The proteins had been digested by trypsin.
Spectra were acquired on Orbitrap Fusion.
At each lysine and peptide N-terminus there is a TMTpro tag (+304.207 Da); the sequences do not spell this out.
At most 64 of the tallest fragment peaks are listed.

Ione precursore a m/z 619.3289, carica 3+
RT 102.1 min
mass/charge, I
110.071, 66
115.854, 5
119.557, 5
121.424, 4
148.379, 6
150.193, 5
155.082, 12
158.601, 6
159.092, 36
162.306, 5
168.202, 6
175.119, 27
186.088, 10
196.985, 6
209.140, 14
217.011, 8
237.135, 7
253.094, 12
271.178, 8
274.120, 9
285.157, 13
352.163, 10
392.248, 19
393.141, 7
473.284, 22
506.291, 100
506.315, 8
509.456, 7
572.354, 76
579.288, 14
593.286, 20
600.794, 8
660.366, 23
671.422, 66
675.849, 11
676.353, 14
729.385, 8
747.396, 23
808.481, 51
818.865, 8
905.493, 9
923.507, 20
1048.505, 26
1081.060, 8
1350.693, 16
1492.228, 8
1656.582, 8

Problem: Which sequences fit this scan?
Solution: {"SNPGSWDHVVGQIR": "99%"}

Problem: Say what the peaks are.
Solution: b2 (506.291), y5 (572.354), immonium H (110.071), y6 (671.422), y7 (808.481), immonium W (159.092), y1 (175.119), b7 (1048.505), b5 (747.396), b4 (660.366), y4 (473.284), b8^2 (593.286), y8 (923.507), b1 (392.248), y12 (1350.693), y12^2 isotope (676.353), int(HV-CO) (209.140), int(VGQ) (285.157), int(DH) (253.094), int(PG) (155.082), y12^2 (675.849), int(DHV) (352.163), int(GQ) (186.088), y8-H2O (905.493), int(SW) (274.120), b5-H2O (729.385), y2-NH3 (271.178), int(HV) (237.135)

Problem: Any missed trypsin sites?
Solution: Missed cleavages: none.

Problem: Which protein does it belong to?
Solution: Isoform 4 of Synaptotagmin-7 (Syt7, Q9R0N7-4), residues 172 to 185; the same sequence is also encoded elsewhere (other genes: 3).